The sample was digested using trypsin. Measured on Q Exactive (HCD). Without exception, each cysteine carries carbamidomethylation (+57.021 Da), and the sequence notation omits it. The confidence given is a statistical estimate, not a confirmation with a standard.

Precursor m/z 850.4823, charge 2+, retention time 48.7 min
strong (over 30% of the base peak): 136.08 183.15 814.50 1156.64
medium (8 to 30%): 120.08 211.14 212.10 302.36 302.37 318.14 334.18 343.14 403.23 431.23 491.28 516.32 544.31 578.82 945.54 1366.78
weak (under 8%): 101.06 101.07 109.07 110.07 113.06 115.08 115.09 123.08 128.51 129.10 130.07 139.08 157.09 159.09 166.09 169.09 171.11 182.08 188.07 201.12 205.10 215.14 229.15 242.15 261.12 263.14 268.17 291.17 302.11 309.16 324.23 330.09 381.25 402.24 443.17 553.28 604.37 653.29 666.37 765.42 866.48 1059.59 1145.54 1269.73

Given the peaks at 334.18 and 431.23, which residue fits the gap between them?
Between the peaks lies a gap of 97.05, matching proline (P), for which the residue mass is 97.05.

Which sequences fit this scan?
IGYPIPNMPIISLSGK
Confidence: 90%
Next best: n/a

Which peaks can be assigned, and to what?
291.17  y3 +SGK
491.28  y5 +SL
604.37  y6 +I
814.50  y8 +PI
945.54  y9 +M
1059.59  y10 +N
1156.64  y11 +P
578.82  y11^2
1269.73  y12 +I
1366.78  y13 +P
765.42  y14^2 +Y
171.11  b2 +IG
334.18  b3 +Y
431.23  b4 +P
544.31  b5 +I
129.10  y1-18
403.23  a4
516.32  a5
183.15  int. PI-28
201.12  int. IS
211.14  int. PI
212.10  int. PN
261.12  int. YP
318.14  int. GYP
324.23  int. PII
343.14  int. PNM
553.28  int. PIPNM
666.37  int. PNMPII
136.08  Imm-Y

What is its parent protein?
UPF0422 protein lpg2959 (lpg2959, Q5ZRC3), residues 170 to 185.